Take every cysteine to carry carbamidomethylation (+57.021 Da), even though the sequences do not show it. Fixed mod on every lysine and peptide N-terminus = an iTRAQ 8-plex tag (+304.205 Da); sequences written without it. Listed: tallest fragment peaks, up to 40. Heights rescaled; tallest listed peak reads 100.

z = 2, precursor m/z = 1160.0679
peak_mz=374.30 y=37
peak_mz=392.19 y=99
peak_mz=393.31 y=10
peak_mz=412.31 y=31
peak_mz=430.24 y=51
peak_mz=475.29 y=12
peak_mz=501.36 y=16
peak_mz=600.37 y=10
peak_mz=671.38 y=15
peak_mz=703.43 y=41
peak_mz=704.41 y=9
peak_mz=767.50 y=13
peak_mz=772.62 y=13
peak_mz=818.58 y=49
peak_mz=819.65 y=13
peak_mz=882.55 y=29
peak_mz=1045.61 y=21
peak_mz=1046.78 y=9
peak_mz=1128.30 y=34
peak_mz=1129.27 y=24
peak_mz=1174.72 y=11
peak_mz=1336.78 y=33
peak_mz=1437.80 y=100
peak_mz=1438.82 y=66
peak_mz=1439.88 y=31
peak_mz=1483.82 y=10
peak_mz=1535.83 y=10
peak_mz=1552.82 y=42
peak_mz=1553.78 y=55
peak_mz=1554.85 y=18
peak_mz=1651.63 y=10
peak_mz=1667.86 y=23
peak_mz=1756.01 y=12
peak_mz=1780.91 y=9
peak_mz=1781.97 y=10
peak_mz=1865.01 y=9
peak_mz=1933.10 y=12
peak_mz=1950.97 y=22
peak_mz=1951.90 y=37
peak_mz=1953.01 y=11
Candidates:
1. SM[+15.9949]IDDTYQCLTAVAGTPR: 99%
PTMs: oxidation on M2
Calculated monoisotopic mass: 2318.1189 Da
Precursor mass error: +1.0 ppm
Intensity explained: 57%
Bond coverage: 12 of 17
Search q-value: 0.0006
Protein match: Neurochondrin (Ncdn, O35095)
Position in protein: 150-167
Neutral mass: 2318.121 Da
Order not shown by the fragments: Y7-Q8, C9-L10, G15-R18
Peak identities: 392.19 is b1 | 393.31 is b1 isotope | 412.31 is y4-18 | 430.24 is y4 | 501.36 is y5 | 600.37 is y6 | 671.38 is y7 | 767.50 is b4 | 772.62 is y8 | 882.55 is b5 | 1045.61 is y10 | 1046.78 is y10 isotope | 1336.78 is y12 | 1437.80 is y13 | 1438.82 is y13 isotope | 1535.83 is y14-17 | 1552.82 is y14 | 1667.86 is y15 | 1780.91 is y16 | 1781.97 is y16 isotope

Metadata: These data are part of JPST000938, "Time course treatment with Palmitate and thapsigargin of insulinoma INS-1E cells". The sample is from Rattus rattus. Experimental condition: material: INS-1E insulinoma cells; strain: INS-1E. The digestion used trypsin. MS/MS on LTQ Orbitrap Velos, fragmentation by CID. The fragment scans are low resolution (about ±0.5 m/z).